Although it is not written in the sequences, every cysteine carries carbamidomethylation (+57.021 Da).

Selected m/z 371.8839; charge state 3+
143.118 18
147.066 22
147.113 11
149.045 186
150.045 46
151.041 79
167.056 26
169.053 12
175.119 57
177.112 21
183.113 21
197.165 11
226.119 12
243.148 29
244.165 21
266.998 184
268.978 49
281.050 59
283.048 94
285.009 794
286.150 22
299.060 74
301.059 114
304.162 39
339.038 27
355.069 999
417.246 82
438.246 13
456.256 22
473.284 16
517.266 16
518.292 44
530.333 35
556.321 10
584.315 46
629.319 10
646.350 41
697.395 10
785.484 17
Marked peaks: 175.119 -> y1 +R; 304.162 -> y2 +E; 417.246 -> y3 +L; 530.333 -> y4 +L; 286.150 -> b2 +ER; 456.256 -> b4 +VA; 584.315 -> b5 +Q; 697.395 -> b6 +L; 438.246 -> b4-H2O; 556.321 -> a5
Proposed peptide: ERVAQLLER
How sure: 0.90
Chemical formula: C47H84N16O15
Mass error: -0.3 ppm
Bond coverage: 6 of 8
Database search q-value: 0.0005
Source protein: Plectin (PLEC, Q15149)
Residues: 1316-1324
Protein's organism: Homo sapiens
Neutral mass: 1112.630 Da
Order not shown by the fragments: E1-R2, V3-A4

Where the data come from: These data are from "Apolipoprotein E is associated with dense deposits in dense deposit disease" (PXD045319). The sample comes from Homo sapiens. Recorded for this sample: material: laser-microdissected glomeruli (FFPE kidney biopsy); clinical group: C3 glomerulonephritis. The digest was prepared with trypsin.